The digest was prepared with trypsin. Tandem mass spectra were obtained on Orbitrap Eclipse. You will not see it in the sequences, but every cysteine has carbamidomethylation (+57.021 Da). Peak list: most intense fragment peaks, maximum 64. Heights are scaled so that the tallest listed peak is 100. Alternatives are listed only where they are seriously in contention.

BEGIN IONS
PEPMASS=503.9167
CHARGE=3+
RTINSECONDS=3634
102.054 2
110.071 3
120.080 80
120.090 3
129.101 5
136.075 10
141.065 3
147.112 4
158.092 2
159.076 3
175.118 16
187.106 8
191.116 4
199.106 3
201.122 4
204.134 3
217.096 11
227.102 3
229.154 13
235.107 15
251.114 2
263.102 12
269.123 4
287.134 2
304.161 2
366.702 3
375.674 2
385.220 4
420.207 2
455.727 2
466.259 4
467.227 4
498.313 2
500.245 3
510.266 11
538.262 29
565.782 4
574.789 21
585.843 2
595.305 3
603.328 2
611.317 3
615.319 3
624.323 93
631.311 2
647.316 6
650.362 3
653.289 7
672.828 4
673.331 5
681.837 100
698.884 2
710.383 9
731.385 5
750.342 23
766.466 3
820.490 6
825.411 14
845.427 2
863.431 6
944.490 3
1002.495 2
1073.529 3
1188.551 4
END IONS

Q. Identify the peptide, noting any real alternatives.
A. FDVERLPDAYER
How sure: firm, 99%

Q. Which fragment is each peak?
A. y1 at 175.118, y2 at 304.161, y3 at 467.227, y4 at 538.262, y5 at 653.289, y6 at 750.342, y6++ at 375.674, y7 at 863.431, y8++ at 510.266, y9++ at 574.789, y10++ at 624.323, y11++ at 681.837, b2 at 263.102, b5 at 647.316, y1-NH3 at 158.092, y2-NH3 at 287.134, y8-NH3 at 1002.495, y9-H2O++ at 565.782, y10-H2O++ at 615.319, y11-H2O++ at 672.828, a2 at 235.107, VER internal at 385.220, DVER internal at 500.245, imm. E at 102.054, imm. F at 120.080, imm. Y at 136.075, y11-H2O++ 13C at 673.331

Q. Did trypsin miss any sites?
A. 1 missed: after R5.